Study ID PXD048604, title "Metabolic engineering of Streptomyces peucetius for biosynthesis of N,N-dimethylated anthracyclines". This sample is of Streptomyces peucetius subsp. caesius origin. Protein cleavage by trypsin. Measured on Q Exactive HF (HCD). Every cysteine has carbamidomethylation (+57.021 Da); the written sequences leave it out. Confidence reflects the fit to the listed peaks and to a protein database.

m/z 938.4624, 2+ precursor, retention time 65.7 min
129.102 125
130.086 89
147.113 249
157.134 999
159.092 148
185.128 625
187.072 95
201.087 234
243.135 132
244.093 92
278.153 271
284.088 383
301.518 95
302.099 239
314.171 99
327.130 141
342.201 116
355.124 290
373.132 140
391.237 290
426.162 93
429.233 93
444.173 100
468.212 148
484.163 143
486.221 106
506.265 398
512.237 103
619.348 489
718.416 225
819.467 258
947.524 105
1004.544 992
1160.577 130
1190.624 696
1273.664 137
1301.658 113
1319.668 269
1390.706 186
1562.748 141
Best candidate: ALEGDAEWGQTVLDLMK - 99%
Modifications: none; Chemical formula: C82H130N20O28S; Precursor error: +1.0 ppm; Bond coverage: 14 of 16; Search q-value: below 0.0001; Protein match: Elongation factor Tu (tuf, A0ABY6ICY7); Protein positions: 180-196
Assigned peaks: 147.113: y1, 278.153: y2, 391.237: y3, 506.265: y4, 619.348: y5, 718.416: y6, 819.467: y7, 947.524: y8, 1004.544: y9, 1190.624: y10, 1319.668: y11, 1390.706: y12, 1562.748: y14, 185.128: b2, 314.171: b3, 486.221: b5, 129.102: y1-H2O, 130.086: y1-NH3, 1301.658: y11-H2O, 468.212: b5-H2O, 157.134: a2, 187.072: internal EG, 201.087: internal AE, 243.135: internal LE, 244.093: internal GDA, 284.088: internal EGD-H2O, 302.099: internal EGD, 342.201: internal LDL, 429.233: internal TVLD, 159.092: W immonium